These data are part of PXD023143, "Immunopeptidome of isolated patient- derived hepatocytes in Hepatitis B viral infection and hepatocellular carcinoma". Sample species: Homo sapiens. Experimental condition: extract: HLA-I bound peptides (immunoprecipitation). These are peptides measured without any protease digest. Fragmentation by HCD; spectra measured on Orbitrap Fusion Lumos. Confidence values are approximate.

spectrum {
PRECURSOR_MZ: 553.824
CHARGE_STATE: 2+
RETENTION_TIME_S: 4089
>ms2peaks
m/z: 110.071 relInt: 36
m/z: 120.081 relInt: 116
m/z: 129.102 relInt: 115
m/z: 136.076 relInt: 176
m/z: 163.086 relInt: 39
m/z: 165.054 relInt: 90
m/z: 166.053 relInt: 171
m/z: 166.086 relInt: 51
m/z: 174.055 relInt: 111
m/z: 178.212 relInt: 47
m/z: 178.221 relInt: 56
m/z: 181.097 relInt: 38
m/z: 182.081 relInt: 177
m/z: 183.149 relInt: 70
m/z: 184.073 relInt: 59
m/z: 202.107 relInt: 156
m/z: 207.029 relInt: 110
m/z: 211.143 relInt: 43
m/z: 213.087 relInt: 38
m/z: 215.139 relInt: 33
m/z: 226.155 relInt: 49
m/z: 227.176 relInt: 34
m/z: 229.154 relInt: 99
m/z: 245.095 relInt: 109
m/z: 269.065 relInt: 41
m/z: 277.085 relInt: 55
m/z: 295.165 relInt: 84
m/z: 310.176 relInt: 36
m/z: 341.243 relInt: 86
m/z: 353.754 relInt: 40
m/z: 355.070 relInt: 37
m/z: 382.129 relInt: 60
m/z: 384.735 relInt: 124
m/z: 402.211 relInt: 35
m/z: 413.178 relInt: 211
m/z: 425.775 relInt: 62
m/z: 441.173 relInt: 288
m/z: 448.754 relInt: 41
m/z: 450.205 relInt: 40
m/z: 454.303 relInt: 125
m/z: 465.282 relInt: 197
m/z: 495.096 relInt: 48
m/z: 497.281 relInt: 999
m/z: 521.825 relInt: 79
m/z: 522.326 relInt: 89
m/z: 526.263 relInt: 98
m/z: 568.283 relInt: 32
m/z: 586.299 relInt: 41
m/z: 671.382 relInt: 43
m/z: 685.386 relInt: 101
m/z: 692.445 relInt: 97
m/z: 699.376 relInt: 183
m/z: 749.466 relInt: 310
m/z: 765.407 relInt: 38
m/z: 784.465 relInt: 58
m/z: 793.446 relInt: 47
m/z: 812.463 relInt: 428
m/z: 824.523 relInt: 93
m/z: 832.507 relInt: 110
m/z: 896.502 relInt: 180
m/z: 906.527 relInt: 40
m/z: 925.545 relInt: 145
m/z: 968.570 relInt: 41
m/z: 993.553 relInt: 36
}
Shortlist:
1) IPM(ox)GPPRLPL (high, 99%)
PTMs: oxidation on M3 | Calculated mass: 1105.6318 Da | Explained intensity: 35% | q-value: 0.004 | Taxon: Homo sapiens | Observed mass: 1105.633 Da | Stretches of unproven order: P5-R7, P9-L10
Identified fragments: a(2) (183.149) | b(2) (211.143) | y(2) (229.154) | y(8)++ (448.754) | y(9)-CH4SO++ (465.282) | y(9)++ (497.281) | prec-CH4SO++ (521.825) | prec-CH4SO++ isotope (522.326) | y(6) (692.445) | y(7) (749.466) | b(7) (765.407) | y(8)-CH4SO (832.507) | y(8) (896.502) | y(9) (993.553)